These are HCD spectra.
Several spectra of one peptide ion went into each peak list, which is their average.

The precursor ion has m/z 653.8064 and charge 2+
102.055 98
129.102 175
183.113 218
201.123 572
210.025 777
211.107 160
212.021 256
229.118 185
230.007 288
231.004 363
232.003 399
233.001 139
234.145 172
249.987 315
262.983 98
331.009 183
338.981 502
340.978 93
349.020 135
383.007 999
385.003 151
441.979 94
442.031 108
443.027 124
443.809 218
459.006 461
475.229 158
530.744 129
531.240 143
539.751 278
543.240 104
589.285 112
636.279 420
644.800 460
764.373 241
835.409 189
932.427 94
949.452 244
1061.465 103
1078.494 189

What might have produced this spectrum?
#1 EVENAKC[Carbamidomethyl]QNSK [near certain]

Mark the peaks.
- 234.145: y2
- 636.279: y5
- 764.373: y6
- 835.409: y7
- 949.452: y8
- 475.229: y8(2+)
- 1078.494: y9
- 539.751: y9(2+)
- 589.285: y10(2+)
- 229.118: b2
- 543.240: b5
- 129.102: y1-H2O
- 932.427: y8-NH3
- 1061.465: y9-NH3
- 530.744: y9-H2O(2+)
- 531.240: y9-NH3(2+)
- 211.107: b2-H2O
- 102.055: a1
- 201.123: a2
- 644.800: precursor-H2O(2+)

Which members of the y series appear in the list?
y2, y5, y6, y7, y8, y9 and y10.

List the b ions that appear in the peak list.
b2 and b5.

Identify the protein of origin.
Keratin, type II cuticular Hb3 (KRT83, P78385), residues 340 to 350 (shared; other genes: 3).

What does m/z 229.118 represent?
The ion observed at m/z 229.118 is b2. It represents the first 2 residues (EV), charge 1+.